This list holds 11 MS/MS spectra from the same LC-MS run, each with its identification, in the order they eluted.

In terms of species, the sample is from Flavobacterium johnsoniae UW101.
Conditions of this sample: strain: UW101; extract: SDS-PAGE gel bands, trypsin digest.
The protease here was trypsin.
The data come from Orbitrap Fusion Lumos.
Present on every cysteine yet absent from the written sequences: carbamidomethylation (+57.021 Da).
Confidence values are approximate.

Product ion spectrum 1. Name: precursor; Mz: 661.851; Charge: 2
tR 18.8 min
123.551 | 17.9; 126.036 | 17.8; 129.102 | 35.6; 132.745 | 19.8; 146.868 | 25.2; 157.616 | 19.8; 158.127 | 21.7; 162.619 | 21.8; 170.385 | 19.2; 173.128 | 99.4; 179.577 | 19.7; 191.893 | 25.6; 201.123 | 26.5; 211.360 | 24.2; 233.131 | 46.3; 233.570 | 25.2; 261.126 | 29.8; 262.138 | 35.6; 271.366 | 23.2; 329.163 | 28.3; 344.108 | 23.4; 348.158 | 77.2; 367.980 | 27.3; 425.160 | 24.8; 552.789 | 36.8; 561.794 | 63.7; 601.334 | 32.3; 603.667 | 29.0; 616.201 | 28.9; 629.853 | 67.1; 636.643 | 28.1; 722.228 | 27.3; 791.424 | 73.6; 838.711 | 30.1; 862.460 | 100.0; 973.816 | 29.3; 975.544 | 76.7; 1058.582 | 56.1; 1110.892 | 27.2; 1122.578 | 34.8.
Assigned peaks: 262.138 y2 +DK, 791.424 y7, 862.460 y8 +A, 975.544 y9 +I, 1122.578 y10 +M(+15.99), 561.794 y10^2, 201.123 b2 +TV, 348.158 b3 +M(+15.99), 129.102 y1-H2O, 1058.582 y10-CH4SO, 552.789 y10-H2O^2, 173.128 a2, 629.853 precursor-CH4SO^2, 233.131 int. M(+15.99)I-CO, 261.126 int. M(+15.99)I
Interpretation: TVM(+15.99)IAGTDKKDK - strong
Cleavages seen: 5 of 11 | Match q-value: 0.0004 | Order taken from the database: T1-V2, G6-K10, D11-K12

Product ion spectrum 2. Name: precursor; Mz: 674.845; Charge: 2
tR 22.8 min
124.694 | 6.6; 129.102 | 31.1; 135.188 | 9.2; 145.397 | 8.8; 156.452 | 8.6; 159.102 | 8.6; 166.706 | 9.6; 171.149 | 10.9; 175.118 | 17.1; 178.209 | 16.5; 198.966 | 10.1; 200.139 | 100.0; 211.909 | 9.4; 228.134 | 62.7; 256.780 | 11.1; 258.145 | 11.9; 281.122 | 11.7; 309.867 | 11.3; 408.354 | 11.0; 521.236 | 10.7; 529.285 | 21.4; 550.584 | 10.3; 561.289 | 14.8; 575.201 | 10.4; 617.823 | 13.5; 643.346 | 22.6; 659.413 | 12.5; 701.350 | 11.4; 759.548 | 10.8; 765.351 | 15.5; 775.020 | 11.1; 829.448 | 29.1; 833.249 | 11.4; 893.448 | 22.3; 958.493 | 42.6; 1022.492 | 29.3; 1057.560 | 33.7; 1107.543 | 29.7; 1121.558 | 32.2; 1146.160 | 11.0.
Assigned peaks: 175.118 y1 +R, 765.351 y6, 893.448 y7 +K, 1022.492 y8 +E, 1121.558 y9 +V, 561.289 y9^2, 617.823 y10^2 +I, 228.134 b2 +NI, 701.350 y6-CH4SO, 829.448 y7-CH4SO, 958.493 y8-CH4SO, 1057.560 y9-CH4SO, 529.285 y9-CH4SO^2, 200.139 a2
Interpretation: NIVEKENM(+15.99)ISR - very strong
Cleavages seen: 6 of 10 | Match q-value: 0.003 | Order taken from the database: E6-S10

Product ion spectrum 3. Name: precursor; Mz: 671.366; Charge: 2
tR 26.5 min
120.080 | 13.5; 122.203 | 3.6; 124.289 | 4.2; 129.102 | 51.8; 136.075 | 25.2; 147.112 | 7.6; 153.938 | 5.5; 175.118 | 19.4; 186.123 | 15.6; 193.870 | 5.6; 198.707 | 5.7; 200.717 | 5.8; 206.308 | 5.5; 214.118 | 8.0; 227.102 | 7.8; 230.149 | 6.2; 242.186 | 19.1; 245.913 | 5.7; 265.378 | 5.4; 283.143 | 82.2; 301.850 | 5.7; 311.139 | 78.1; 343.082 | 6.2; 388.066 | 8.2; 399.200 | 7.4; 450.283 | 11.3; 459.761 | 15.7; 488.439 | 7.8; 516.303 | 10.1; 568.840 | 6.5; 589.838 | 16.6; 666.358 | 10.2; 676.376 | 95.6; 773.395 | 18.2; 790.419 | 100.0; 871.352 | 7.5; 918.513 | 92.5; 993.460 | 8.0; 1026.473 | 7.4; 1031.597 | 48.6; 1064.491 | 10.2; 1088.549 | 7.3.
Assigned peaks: 175.118 y1 +R, 450.283 y3 +KF, 676.376 y5 +PE, 790.419 y6 +N, 918.513 y7 +K, 459.761 y7^2, 1031.597 y8 +I, 516.303 y8^2, 589.838 y9^2 +F, 311.139 b2 +YF, 666.358 b5 +IKN, 773.395 y6-NH3, 283.143 a2, 227.102 int. PE, 242.186 int. IK, 120.080 immonium F, 136.075 immonium Y
Interpretation: YFIKNPEKFR - very strong
Cleavages seen: 7 of 9 | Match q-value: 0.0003 | Order taken from the database: P6-E7, K8-F9

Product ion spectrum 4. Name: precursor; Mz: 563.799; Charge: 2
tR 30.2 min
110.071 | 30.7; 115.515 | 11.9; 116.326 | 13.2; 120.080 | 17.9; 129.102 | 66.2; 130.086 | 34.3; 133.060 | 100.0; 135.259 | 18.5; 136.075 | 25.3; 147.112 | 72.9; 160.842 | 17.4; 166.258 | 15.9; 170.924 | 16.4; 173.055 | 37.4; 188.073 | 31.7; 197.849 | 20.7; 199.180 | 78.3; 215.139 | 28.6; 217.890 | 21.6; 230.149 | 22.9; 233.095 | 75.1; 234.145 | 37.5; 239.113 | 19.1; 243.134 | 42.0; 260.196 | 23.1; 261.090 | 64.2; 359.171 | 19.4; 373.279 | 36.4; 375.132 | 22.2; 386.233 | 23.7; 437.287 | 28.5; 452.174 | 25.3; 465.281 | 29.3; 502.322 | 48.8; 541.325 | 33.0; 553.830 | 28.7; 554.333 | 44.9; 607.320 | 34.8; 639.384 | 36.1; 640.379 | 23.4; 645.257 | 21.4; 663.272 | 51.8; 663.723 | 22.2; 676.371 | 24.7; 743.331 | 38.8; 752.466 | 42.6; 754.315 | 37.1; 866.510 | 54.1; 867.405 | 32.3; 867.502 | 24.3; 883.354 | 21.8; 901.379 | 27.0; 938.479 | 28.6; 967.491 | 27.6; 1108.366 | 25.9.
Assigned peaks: 147.112 y1 +K, 260.196 y2 +L, 373.279 y3 +I, 502.322 y4 +E, 639.384 y5 +H, 752.466 y6 +L, 866.510 y7 +N, 261.090 b2 +ME, 375.132 b3 +N, 754.315 b6 +LHE, 867.405 b7 +I, 129.102 y1-H2O, 130.086 y1-NH3, 233.095 a2, 110.071 immonium H
Interpretation: MENLHEILK - very strong
Cleavages seen: 7 of 8 | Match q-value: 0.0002 | Order taken from the database: M1-E2

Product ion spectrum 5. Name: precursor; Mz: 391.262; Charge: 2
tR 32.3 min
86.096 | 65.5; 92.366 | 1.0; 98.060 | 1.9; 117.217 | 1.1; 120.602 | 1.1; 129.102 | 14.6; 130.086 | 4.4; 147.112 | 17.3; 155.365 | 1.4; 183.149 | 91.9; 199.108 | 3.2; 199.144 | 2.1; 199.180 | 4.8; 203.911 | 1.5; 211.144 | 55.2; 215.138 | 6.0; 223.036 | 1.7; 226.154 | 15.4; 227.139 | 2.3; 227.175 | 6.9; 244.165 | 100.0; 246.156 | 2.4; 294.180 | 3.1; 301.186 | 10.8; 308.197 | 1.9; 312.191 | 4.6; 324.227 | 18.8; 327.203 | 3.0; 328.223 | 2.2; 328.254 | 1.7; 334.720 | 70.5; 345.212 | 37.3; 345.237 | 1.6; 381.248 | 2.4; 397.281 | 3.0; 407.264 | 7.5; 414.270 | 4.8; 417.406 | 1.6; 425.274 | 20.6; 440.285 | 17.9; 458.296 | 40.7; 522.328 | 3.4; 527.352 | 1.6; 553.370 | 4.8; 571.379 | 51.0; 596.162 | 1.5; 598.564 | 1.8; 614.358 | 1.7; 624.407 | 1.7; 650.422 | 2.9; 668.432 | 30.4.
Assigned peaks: 147.112 y1 +K, 244.165 y2 +P, 345.212 y3 +T, 458.296 y4 +I, 571.379 y5 +I, 668.432 y6 +P, 334.720 y6^2, 211.144 b2 +LP, 324.227 b3 +I, 129.102 y1-H2O, 130.086 y1-NH3, 226.154 y2-H2O, 227.139 y2-NH3, 327.203 y3-H2O, 440.285 y4-H2O, 553.370 y5-H2O, 650.422 y6-H2O, 183.149 a2, 199.108 int. TP, 199.180 int. II-CO, 215.138 int. IT, 227.175 int. II, 294.180 int. ITP-H2O, 312.191 int. ITP, 328.223 int. IIT, 425.274 int. PIIT, 522.328 int. PIITP, 86.096 immonium L/I
Interpretation: LPIITPK - very strong
Cleavages seen: 6 of 6 | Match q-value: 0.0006 | Order taken from the database: none

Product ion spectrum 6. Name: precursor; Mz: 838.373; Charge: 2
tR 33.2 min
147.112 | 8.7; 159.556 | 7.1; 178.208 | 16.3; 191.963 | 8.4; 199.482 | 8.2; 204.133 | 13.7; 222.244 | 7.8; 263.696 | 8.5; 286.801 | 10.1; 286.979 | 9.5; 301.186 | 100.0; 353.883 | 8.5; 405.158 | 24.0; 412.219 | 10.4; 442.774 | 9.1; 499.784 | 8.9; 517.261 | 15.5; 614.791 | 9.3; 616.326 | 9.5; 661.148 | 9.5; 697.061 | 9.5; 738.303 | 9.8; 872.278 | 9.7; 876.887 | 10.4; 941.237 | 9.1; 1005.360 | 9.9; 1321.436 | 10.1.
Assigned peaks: 147.112 y1 +K, 204.133 y2 +G, 301.186 y3 +P, 517.261 y5 +SE, 616.326 y6 +V, 405.158 b3 +CPF, 412.219 y4-H2O
Interpretation: CPFNQSYYVSEPGK - strong
Cleavages seen: 6 of 13 | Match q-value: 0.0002 | Order taken from the database: C1-F3, N4-Y8, S10-E11

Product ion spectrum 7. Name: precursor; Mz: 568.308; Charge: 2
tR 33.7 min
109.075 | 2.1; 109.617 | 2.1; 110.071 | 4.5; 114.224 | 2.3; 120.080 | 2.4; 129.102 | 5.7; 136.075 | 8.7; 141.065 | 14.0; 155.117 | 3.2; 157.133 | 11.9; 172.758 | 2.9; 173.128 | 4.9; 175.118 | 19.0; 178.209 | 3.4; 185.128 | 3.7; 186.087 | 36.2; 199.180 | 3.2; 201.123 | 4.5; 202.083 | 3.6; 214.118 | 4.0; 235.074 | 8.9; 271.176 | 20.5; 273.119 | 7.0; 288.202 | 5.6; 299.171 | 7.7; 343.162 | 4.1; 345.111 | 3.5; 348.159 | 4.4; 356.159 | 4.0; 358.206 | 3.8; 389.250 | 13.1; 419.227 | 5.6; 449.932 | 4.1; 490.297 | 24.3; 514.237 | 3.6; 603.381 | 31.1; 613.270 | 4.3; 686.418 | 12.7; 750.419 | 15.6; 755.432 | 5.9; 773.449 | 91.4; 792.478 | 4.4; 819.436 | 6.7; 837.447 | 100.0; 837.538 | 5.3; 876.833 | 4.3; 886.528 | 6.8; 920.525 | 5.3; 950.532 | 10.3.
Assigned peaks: 175.118 y1 +R, 288.202 y2 +I, 389.250 y3 +T, 490.297 y4 +T, 603.381 y5 +L, 750.419 y6 +M(+15.99), 837.447 y7 +S, 419.227 y7^2, 950.532 y8 +I, 186.087 b3 +GGA, 299.171 b4 +I, 271.176 y2-NH3, 686.418 y6-CH4SO, 773.449 y7-CH4SO, 819.436 y7-H2O, 886.528 y8-CH4SO, 157.133 int. AI-CO, 173.128 int. IS-CO, 185.128 int. AI, 201.123 int. IS, 235.074 int. SM(+15.99), 348.159 int. ISM(+15.99)
Interpretation: GGAISM(+15.99)LTTIR - very strong
Cleavages seen: 8 of 10 | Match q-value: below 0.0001 | Order taken from the database: G1-A3

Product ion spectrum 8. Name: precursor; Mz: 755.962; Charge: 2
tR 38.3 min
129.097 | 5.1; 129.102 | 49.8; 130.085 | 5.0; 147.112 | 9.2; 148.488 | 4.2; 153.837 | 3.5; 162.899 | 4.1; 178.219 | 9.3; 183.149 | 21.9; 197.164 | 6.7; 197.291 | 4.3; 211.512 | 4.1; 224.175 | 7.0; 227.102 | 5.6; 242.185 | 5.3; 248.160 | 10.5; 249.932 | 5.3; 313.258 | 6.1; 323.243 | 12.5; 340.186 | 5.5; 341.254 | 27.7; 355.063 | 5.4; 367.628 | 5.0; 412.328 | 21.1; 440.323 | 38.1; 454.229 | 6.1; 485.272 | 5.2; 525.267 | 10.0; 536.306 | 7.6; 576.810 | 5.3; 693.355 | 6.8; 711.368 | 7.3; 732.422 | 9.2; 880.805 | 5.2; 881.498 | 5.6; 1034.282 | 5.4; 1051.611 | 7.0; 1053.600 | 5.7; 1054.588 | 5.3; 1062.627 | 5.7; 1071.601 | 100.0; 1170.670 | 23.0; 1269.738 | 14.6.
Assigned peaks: 147.112 y1 +K, 248.160 y2 +T, 732.422 y7, 1071.601 y10 +PEI, 536.306 y10^2, 1170.670 y11 +V, 1269.738 y12 +V, 242.185 b2 +KL, 341.254 b3 +V, 440.323 b4 +V, 1051.611 b10, 129.102 y1-H2O, 130.085 y1-NH3, 1053.600 y10-H2O, 224.175 b2-H2O, 323.243 b3-H2O, 313.258 a3, 412.328 a4, 227.102 int. PE, 340.186 int. PEI, 454.229 int. PEIN, 525.267 int. PEINA
Interpretation: KLVVPEINASVLTK - very strong
Cleavages seen: 7 of 13 | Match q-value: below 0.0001 | Order taken from the database: K1-L2, P5-I7, N8-S10, V11-L12

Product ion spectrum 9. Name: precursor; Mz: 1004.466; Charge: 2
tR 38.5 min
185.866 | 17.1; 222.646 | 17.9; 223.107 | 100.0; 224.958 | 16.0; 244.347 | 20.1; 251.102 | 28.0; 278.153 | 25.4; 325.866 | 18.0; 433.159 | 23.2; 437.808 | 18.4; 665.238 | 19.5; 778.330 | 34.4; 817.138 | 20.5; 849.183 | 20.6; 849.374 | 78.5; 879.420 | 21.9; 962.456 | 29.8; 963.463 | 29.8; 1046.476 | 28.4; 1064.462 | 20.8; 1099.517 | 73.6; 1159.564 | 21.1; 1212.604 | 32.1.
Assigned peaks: 278.153 y2 +MK, 778.330 y6, 849.374 y7 +A, 962.456 y8 +I, 1099.517 y9 +H, 1212.604 y10 +L, 879.420 y15^2, 251.102 b2 +SY, 1046.476 b9, 1159.564 b10 +I, 665.238 b6-H2O, 223.107 a2, 433.159 int. STDE, 963.463 y8 M+1
Interpretation: SYSTDEILHIANEQEMK - strong
Cleavages seen: 7 of 16 | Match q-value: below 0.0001 | Order taken from the database: S1-Y2, S3-I7, N12-E15, M16-K17

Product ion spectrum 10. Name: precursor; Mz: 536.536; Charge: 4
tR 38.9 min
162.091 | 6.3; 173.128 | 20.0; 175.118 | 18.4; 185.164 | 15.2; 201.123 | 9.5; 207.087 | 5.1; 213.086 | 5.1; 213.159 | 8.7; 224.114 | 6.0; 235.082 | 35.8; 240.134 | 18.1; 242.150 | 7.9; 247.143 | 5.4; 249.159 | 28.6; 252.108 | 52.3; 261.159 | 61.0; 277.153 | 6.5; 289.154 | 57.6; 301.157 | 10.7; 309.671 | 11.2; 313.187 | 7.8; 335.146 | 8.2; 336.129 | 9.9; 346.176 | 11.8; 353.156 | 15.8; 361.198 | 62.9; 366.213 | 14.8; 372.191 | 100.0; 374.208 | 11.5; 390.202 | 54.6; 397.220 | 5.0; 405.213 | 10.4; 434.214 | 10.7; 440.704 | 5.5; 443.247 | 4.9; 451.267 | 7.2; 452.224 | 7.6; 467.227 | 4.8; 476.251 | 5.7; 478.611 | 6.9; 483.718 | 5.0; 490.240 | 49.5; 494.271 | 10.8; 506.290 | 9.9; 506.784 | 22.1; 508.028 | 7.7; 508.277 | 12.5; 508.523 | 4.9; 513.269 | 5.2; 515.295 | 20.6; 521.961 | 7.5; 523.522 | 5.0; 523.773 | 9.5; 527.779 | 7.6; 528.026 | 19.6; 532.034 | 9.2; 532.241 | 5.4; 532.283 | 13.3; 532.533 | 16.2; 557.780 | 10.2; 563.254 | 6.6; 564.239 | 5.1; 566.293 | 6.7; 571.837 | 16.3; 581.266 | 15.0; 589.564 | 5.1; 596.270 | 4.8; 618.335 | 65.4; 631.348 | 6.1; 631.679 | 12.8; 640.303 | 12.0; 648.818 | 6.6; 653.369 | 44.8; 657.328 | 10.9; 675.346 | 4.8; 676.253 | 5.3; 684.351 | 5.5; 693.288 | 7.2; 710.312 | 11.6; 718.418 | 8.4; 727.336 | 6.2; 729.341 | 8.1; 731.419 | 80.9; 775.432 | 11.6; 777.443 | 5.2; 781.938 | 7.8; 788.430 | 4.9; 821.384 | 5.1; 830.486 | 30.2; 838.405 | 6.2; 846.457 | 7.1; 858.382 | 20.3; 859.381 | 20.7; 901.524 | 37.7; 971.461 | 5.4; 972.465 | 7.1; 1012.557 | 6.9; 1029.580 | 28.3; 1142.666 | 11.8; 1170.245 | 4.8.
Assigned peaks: 175.118 y1 +R, 361.198 y2 +W, 490.240 y3 +E, 618.335 y4 +K, 309.671 y4^2, 731.419 y5 +L, 366.213 y5^2, 830.486 y6 +V, 901.524 y7 +A, 451.267 y7^2, 1029.580 y8 +Q, 515.295 y8^2, 1142.666 y9 +I, 571.837 y9^2, 653.369 y10^2 +Y, 478.611 y11^3 +K, 781.938 y12^2 +E, 846.457 y13^2 +E, 631.348 y15^3 +TV, 508.028 y16^4 +H, 252.108 b2 +NH, 353.156 b3 +T, 452.224 b4 +V, 581.266 b5 +E, 710.312 b6 +E, 838.405 b7 +K, 557.780 b9^2 +YI, 372.191 b9^3, 657.328 b11^2 +QA, 301.157 y4-NH3^2, 1012.557 y8-NH3, 506.290 y8-H2O^2, 506.784 y8-NH3^2, 235.082 b2-NH3, 335.146 b3-H2O, 336.129 b3-NH3, 434.214 b4-H2O, 563.254 b5-H2O, 564.239 b5-NH3, 693.288 b6-NH3, 821.384 b7-NH3, 648.818 b11-NH3^2, 224.114 a2, 532.034 precursor-H2O^4, 532.283 precursor-NH3^4, 173.128 int. TV-CO, 185.164 int. VL-CO, 201.123 int. TV, 213.159 int. VL, 242.150 int. IQ, 249.159 int. YI-CO, 277.153 int. YI, 313.187 int. IQA, 405.213 int. YIQ, 467.227 int. HTVE, 476.251 int. YIQA, 508.277 y16^4 M+1, 508.523 y16^4 M+2, 532.533 precursor-NH3^4 M+1, 631.679 y15^3 M+1
Interpretation: NHTVEEKYIQAVLKEWR - very strong
Cleavages seen: 16 of 16 | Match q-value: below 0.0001 | Order taken from the database: none

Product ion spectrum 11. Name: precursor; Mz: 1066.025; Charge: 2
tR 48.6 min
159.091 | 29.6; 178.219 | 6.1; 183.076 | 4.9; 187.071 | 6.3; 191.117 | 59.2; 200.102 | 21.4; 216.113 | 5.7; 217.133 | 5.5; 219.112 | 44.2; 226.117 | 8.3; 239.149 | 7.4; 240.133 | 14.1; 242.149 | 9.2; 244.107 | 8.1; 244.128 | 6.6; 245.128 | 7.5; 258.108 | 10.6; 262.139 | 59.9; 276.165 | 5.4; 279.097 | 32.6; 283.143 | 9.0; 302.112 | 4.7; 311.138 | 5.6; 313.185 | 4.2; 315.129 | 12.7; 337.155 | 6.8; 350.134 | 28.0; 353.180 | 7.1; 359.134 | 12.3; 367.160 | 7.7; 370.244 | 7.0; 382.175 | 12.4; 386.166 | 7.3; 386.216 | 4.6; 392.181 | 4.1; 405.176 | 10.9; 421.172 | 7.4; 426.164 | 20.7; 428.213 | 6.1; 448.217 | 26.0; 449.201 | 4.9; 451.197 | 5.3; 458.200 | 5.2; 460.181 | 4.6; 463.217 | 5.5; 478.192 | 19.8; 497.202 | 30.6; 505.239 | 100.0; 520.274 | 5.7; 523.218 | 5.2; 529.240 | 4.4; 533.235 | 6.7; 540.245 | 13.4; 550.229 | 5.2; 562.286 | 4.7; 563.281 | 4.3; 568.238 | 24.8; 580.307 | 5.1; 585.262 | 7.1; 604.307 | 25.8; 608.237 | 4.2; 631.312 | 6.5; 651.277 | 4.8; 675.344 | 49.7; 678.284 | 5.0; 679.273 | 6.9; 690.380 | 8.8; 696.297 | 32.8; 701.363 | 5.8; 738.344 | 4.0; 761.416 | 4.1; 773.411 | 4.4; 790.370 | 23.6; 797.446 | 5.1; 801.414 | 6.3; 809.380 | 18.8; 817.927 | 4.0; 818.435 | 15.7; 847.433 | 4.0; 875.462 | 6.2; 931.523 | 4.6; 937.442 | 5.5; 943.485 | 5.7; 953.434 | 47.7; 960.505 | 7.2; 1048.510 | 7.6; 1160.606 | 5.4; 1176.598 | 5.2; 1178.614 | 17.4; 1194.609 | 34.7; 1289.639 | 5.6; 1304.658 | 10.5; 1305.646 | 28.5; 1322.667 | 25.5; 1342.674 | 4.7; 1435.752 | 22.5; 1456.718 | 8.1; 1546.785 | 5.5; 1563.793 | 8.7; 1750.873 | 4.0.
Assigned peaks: 262.139 y2 +DK, 448.217 y3 +W, 505.239 y4 +G, 604.307 y5 +V, 675.344 y6 +A, 790.370 y7 +D, 953.434 y8 +Y, 1194.609 y10 +KL, 1322.667 y11 +Q, 1435.752 y12 +I, 817.927 y14^2 +AQ, 219.112 b2 +AF, 382.175 b3 +Y, 497.202 b4 +D, 568.238 b5 +A, 696.297 b6 +Q, 809.380 b7 +I, 937.442 b8 +Q, 1178.614 b10 +KL, 1456.718 b12 +YD, 244.128 y2-H2O, 1176.598 y10-H2O, 1304.658 y11-H2O, 1305.646 y11-NH3, 1546.785 y13-NH3, 773.411 y13-H2O^2, 550.229 b5-H2O, 678.284 b6-H2O, 679.273 b6-NH3, 1048.510 b9-NH3, 1160.606 b10-H2O, 191.117 a2, 540.245 a5, 187.071 int. DA, 200.102 int. AQ, 216.113 int. GW-CO, 242.149 int. QI, 244.107 int. GW, 279.097 int. YD, 283.143 int. FY-CO, 302.112 int. WD, 311.138 int. FY, 313.185 int. AQI, 315.129 int. DAQ, 350.134 int. YDA, 359.134 int. GWD, 370.244 int. IQK, 392.181 int. LYD, 426.164 int. FYD, 428.213 int. DAQI, 449.201 int. YDAV, 458.200 int. VGWD, 463.217 int. LYDA, 478.192 int. YDAQ, 520.274 int. KLYD, 159.091 immonium W
Interpretation: AFYDAQIQKLYDAVGWDK - very strong
Cleavages seen: 14 of 17 | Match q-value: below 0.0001 | Order taken from the database: A1-F2, K9-L10, D17-K18